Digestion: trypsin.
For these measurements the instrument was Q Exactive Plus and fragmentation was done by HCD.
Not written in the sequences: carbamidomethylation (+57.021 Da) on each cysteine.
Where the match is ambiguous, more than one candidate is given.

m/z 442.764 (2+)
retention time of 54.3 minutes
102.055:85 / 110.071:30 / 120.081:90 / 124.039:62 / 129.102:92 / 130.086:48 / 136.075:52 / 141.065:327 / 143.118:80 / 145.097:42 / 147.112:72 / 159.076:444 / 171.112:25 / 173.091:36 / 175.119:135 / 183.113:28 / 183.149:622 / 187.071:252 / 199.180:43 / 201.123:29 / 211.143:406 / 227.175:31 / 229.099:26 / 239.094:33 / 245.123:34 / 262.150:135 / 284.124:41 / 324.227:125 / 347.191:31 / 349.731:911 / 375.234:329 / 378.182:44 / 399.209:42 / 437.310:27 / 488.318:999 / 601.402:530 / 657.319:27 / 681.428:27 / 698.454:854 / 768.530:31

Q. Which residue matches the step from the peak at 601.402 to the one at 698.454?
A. The gap is 97.052, which matches proline (P), residue mass 97.053.

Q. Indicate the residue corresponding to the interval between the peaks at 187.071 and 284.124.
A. Spacing 97.053 -> proline (P), residue mass 97.053.

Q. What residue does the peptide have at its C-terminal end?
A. Arginine, written R.

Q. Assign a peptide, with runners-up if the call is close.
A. {"GEPLLLSR": "very high, 99%"}

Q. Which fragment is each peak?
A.
* 102.055 = imm. E
* 159.076 = a2
* 175.119 = y1
* 183.113 = int. LS-H2O
* 183.149 = int. PL-CO
* 187.071 = b2
* 199.180 = int. LL-CO
* 201.123 = int. LS
* 211.143 = int. PL
* 227.175 = int. LL
* 245.123 = y2-NH3
* 262.150 = y2
* 284.124 = b3
* 324.227 = int. PLL
* 349.731 = y6 2+
* 375.234 = y3
* 437.310 = int. PLLL
* 488.318 = y4
* 601.402 = y5
* 681.428 = y6-NH3
* 698.454 = y6

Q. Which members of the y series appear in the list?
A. y1, y2, y3, y4, y5 and y6.

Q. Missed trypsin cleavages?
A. None were missed.

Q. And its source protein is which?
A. SM/Sec1-family protein (AXG93_4831s1540, A0A176WAF1), residues 131 to 138 (shared; other genes: 1).

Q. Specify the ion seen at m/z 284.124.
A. That's b3 at m/z 284.124, in other words the first 3 residues (GEP), charge 1+.